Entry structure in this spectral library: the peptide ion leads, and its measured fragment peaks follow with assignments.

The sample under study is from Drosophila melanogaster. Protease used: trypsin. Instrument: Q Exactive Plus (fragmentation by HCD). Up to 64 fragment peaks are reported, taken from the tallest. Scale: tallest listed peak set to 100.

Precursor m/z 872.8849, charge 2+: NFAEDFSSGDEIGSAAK
120.081 31 imm F
129.103 29 y1-H2O
130.065 8
130.086 8 y1-NH3
136.076 8
147.113 15 y1
173.128 5
175.087 6
175.120 14
201.087 10 internal AE
209.103 10
216.098 5 internal GSA
217.098 16 internal FS-H2O
218.150 9 y2
228.134 6
234.124 100 a2
235.108 7 internal FS
244.166 6
245.092 10 b2-NH3
262.086 7
262.119 97 b2
263.103 5 internal DF
274.119 10
288.203 16
289.187 9 y3
315.146 8 b3-H2O
316.114 9 internal AED
316.130 12 b3-NH3
319.107 8
333.156 65 b3
348.156 6 internal FAE
353.182 7
376.219 12 y4
392.218 10
433.241 43 y5
434.204 5 a4
454.176 16
462.199 13 b4
463.182 7 internal FAED
473.167 6
482.171 8
536.781 11
546.325 17 y6
559.214 5 b5-H2O
560.198 5 b5-NH3
577.226 9 b5
675.368 13 y7
715.332 7
722.867 7
724.295 6 b6
790.400 6 y8
841.887 6
847.418 30 y9
863.437 6
864.415 8
934.448 53 y10
1003.472 6 y11-H2O
1021.481 89 y11
1072.551 10
1168.549 45 y12
1283.576 55 y13
1394.612 9 y14-H2O
1412.619 43 y14
1483.656 53 y15
Match confidence: 0.99